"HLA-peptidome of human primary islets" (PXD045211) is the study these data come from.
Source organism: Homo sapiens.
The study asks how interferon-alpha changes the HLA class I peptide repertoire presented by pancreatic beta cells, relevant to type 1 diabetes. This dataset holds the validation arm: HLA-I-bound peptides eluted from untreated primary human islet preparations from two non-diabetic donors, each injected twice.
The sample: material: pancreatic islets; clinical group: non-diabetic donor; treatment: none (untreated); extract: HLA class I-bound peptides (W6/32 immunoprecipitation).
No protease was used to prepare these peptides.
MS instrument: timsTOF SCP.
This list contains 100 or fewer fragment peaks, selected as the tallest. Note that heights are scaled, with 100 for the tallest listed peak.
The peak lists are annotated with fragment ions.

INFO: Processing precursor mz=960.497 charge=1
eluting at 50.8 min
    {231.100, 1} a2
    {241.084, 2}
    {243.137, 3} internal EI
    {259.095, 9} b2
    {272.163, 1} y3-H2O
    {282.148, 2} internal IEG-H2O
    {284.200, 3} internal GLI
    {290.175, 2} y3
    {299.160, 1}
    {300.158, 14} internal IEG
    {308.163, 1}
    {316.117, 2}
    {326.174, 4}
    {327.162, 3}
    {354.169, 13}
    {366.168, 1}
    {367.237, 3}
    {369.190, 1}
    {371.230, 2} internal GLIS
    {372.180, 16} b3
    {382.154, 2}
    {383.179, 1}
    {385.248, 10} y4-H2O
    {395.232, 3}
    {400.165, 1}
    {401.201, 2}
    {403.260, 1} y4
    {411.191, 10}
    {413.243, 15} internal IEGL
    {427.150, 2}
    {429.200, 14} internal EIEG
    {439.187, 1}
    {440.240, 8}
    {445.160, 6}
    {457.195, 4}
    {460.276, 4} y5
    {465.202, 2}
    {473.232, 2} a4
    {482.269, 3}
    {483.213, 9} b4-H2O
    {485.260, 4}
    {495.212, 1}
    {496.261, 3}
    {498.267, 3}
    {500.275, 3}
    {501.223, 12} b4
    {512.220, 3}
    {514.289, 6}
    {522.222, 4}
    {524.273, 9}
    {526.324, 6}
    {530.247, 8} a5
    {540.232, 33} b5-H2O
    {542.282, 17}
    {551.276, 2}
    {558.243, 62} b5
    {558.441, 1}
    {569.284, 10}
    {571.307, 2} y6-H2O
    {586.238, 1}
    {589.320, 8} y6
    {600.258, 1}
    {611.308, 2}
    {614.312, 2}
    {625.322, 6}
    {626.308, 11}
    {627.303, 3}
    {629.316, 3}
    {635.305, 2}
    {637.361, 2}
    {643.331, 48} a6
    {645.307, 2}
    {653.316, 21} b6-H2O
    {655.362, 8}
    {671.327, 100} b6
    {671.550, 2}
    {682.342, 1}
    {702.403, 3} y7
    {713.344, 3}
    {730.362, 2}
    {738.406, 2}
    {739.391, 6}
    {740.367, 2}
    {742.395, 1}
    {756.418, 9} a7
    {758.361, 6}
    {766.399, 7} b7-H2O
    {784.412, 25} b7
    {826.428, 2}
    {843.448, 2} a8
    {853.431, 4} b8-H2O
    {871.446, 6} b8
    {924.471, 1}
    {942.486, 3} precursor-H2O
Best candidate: EEIEGLISA
P(correct): 99%
Formula: C41H69N9O17 | Theoretical neutral mass: 959.4811 Da | Share of listed intensity explained: 68% | Backbone bonds with an ion: 7 of 8 | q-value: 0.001 | Protein: Alpha-actinin-4 (ACTN4, O43707) | Protein positions: 561-569 | Protein's organism: Homo sapiens | Precursor neutral mass: 959.490 Da | Order not shown by the fragments: none